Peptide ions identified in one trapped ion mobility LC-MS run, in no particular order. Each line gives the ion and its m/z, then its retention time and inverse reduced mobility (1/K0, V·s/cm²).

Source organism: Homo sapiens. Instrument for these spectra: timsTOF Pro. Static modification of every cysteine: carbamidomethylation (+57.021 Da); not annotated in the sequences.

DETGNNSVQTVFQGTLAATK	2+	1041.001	69.0	1.170
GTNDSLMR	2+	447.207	19.8	0.797
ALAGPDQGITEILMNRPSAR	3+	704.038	69.0	0.905
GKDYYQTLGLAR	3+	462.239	43.8	0.772
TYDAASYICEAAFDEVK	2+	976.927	77.3	1.135
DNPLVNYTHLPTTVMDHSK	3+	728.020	64.9	0.957
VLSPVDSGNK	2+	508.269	25.3	0.829
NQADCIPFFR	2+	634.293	63.9	0.913
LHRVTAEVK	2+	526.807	34.8	0.886
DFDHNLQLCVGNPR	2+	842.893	53.6	1.070
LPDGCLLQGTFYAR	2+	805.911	70.0	1.062
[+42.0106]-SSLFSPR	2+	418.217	41.3	0.780
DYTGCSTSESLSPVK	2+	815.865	42.4	1.062
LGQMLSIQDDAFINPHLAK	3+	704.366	74.1	0.969
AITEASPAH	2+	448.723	19.3	0.790
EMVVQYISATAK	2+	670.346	55.6	0.960
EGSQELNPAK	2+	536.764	18.9	0.834
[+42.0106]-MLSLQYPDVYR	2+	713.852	88.6	1.000
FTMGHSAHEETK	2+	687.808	13.8	1.020
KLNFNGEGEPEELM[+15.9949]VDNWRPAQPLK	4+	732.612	63.6	0.961
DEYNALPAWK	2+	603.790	56.4	0.900
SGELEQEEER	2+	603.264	20.3	0.880
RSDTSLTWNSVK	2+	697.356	35.5	0.995
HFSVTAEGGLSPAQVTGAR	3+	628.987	50.2	0.960
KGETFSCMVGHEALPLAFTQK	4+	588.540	65.8	0.860
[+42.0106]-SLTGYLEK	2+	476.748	39.3	0.839
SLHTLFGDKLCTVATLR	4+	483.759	63.5	0.847
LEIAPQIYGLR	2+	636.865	68.8	0.935
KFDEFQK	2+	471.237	21.9	0.825
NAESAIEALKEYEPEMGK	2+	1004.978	67.2	1.237
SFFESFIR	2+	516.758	53.4	0.858
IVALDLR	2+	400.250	48.6	0.797
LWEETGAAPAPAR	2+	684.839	43.2	0.973
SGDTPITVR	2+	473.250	28.5	0.801
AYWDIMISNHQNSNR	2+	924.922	57.0	1.151
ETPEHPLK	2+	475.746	10.1	0.800
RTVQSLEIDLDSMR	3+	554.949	58.2	0.849
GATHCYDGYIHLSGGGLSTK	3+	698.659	45.6	0.935
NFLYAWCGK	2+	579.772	61.2	0.895
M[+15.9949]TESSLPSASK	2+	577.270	21.2	0.867
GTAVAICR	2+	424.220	23.2	0.780
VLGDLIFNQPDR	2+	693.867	68.0	0.961
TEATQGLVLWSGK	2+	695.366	59.8	0.984
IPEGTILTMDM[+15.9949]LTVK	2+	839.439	75.5	1.089
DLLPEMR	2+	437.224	53.7	0.790
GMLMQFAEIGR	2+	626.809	71.5	0.940
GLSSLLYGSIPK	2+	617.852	72.2	0.983
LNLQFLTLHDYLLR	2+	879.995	89.7	1.164
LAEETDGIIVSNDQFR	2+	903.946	59.0	1.102
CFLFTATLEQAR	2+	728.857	72.8	0.996
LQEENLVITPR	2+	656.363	49.9	0.952
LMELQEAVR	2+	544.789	46.8	0.875
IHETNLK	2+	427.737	0.8	0.793
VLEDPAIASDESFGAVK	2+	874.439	62.6	1.104